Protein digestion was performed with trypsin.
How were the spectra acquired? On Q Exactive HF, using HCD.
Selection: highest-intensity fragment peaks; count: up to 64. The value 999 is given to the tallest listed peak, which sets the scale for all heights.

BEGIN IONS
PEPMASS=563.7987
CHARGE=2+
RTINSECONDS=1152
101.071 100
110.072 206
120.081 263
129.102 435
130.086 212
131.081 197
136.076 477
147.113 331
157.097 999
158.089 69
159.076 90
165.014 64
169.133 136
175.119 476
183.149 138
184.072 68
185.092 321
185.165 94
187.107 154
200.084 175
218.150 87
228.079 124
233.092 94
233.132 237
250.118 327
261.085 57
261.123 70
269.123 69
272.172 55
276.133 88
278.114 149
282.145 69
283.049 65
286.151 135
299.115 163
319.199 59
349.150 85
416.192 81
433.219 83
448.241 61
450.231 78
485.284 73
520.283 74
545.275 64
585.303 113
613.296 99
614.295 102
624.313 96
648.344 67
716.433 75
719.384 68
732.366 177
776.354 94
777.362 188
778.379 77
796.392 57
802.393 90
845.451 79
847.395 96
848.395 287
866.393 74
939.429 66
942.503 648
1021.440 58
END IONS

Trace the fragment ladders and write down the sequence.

In neutral form, the 2+ precursor at m/z 563.7987 has a mass of 1125.583 Da.

In the y series, reading runs from the C-terminus and begins at water plus a proton (19.018):
y1 147.113: +128.095 = K
y2 218.150: +71.037 = A
y3 319.199: +101.049 = T
y4 448.241: +129.042 = E
y5 585.303: +137.062 = H
y6 732.366: +147.063 = F
y7 845.451: +113.085 = L/I
y8 942.503: +97.052 = P
Delta mass, final y ion to intact peptide (MH+): 184.09 = a gap that could be P + S

Beginning at a proton (1.007), read the b ions from the N-terminus:
b2 185.092: +184.085 = a gap that could be P + S
b3 282.145: +97.053 = P

That gives [184.085 Da]PLFHETAK; these steps do not settle the rest. Mass does not tell L from I, so L stands for either.

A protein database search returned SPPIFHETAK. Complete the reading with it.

184.085 Da is SP, whose residues add up to 184.085.
Its calculated mass is 1125.582 Da, and the precursor gives 1125.583.

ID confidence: 99%
Annotated peaks:
147.113	y1
218.150	y2
319.199	y3
448.241	y4
585.303	y5
732.366	y6
845.451	y7
942.503	y8
520.283	y9++
185.092	b2
282.145	b3
129.102	y1-H2O
130.086	y1-NH3
157.097	a2
624.313	int PIFHE
110.072	imm H
120.081	imm F